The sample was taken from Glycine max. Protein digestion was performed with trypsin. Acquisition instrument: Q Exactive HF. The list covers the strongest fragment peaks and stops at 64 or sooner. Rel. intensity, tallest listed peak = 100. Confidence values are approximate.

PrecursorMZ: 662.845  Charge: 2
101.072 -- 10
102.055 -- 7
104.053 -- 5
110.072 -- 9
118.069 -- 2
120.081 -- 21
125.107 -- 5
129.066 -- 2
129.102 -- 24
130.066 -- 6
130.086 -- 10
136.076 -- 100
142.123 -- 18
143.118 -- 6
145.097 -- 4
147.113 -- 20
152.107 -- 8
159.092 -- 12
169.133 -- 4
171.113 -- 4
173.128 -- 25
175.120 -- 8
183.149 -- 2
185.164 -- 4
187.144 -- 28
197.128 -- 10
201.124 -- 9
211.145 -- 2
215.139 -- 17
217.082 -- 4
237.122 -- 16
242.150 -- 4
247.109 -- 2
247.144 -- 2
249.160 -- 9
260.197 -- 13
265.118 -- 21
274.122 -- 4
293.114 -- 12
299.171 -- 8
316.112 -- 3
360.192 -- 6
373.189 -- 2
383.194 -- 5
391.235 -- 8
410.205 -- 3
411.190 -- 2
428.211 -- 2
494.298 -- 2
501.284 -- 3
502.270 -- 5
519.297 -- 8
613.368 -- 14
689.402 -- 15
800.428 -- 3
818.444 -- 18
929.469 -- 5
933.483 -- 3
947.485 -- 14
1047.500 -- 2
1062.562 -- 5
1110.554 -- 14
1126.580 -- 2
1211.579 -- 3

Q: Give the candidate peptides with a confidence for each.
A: LTYEEGIQMLK
Confidence: 99%

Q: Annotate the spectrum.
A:
101.072	immonium Q
102.055	immonium E
104.053	immonium M
129.102	y1-H2O
130.086	y1-NH3
136.076	immonium Y
143.118	int GI-CO
147.113	y1
171.113	int GI
187.144	a2
197.128	b2-H2O
215.139	b2
237.122	int TY-CO
242.150	int IQ
247.109	int TY-H2O
260.197	y2
265.118	int TY
293.114	int YE
299.171	int GIQ
316.112	int EEG
360.192	b3-H2O
373.189	int IQM
391.235	y3
428.211	int EGIQ
501.284	y4-H2O
502.270	y4-NH3
519.297	y4
689.402	y6
800.428	y7-H2O
818.444	y7
929.469	y8-H2O
947.485	y8
1110.554	y9

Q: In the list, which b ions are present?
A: b2.

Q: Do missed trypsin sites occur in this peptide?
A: None.